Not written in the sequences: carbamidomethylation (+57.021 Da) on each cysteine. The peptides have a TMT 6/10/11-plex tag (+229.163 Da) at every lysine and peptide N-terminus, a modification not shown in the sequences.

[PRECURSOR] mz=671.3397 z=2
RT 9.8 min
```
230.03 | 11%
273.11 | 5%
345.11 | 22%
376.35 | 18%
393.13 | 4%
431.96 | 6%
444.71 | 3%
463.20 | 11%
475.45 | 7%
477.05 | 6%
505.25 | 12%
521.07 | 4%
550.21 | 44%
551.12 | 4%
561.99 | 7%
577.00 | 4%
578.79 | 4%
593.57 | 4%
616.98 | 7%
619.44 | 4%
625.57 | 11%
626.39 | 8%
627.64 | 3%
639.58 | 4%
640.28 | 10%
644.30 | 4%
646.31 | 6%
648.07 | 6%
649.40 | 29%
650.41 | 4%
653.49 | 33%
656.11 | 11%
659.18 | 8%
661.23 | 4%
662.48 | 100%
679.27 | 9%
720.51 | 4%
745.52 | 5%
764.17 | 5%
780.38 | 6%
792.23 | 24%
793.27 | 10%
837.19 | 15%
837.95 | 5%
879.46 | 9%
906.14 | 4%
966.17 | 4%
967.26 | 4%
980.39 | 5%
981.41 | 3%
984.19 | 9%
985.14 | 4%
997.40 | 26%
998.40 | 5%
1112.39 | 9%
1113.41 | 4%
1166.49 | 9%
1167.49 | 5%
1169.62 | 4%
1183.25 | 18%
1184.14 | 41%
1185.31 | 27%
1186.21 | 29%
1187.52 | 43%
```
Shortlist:
#1 DCGTESSK (confidence 0.99)
Modified residues: only the fixed ones | Calculated monoisotopic mass: 1340.6648 Da | Error: +0.1 ppm | Intensity explained: 41% | Bonds covered: 7 of 7 | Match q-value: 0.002 | Source protein: Phosphoglycerate kinase 1 (Pgk1, P09411) | Taxon: Mus musculus | Neutral mass: 1340.665 Da | Peptide ends: one end was not made by the enzyme
What each peak is: 376.35 is y1+, 463.20 is y2+, 550.21 is y3+, 679.27 is y4+, 780.38 is y5+, 997.40 is y7+, 345.11 is b1+, 505.25 is b2+, 792.23 is b5+, 966.17 is b7+, 661.23 is y4-H2O+, 980.39 is y7-NH3+, 477.05 is a2+, 662.48 is parent-H2O++, 551.12 is y3+ isotope, 793.27 is b5+ isotope, 981.41 is y7-NH3+ isotope, 998.40 is y7+ isotope

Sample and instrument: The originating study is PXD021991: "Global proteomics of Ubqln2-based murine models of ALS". Organisms in this study: Homo sapiens and Mus musculus. Conditions of this sample: material: hippocampus; tmt channels: Ubqln2 knockout and wild type littermates mixed; method: TMT10-plex SPS-MS3, Orbitrap Fusion; fraction: 7. Proteolysis was carried out with trypsin. Which fragmentation method? CID. Fragment masses are of low resolution, good to about 0.5 m/z.